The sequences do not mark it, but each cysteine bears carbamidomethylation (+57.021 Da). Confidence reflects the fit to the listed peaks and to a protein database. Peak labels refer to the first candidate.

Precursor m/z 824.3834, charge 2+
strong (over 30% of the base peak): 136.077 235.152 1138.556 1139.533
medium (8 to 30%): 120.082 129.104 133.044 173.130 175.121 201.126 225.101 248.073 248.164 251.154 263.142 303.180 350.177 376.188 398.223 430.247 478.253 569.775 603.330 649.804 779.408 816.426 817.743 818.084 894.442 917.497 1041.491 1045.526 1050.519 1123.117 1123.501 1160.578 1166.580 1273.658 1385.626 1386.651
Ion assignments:
248.164 y2 +TK
478.253 y4 +TE
779.408 y7 +GMI
894.442 y8 +D
1041.491 y9 +F
1138.556 y10 +P
569.775 y10²⁺
649.804 y11²⁺ +C
1385.626 y12 +S
263.142 b2 +VY
350.177 b3 +S
129.104 y1-H2O
120.082 imm(F)
133.044 imm(C(cam))
136.077 imm(Y)
Interpretation: VYSCPFDGMITETK (near certain, 99%)
Chemical formula: C72H110N16O24S2
Theoretical neutral mass: 1646.7320 Da
Mass error: +12.3 ppm
Matched intensity: 44%
Bonds covered: 8 of 13
Source protein: T-complex protein 1 subunit theta (CCT8, P50990)
Organism: Homo sapiens
Termini: one end was not made by the enzyme
Order not shown by the fragments: V1-Y2, G8-I10, T11-E12, T13-K14

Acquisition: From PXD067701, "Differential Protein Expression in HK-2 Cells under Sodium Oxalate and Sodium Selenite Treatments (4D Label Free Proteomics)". The sample was taken from Homo sapiens. Sample details: strain: HK-2; material: cells. The digest was prepared with trypsin. Acquisition details: instrument Q Exactive, fragmentation HCD.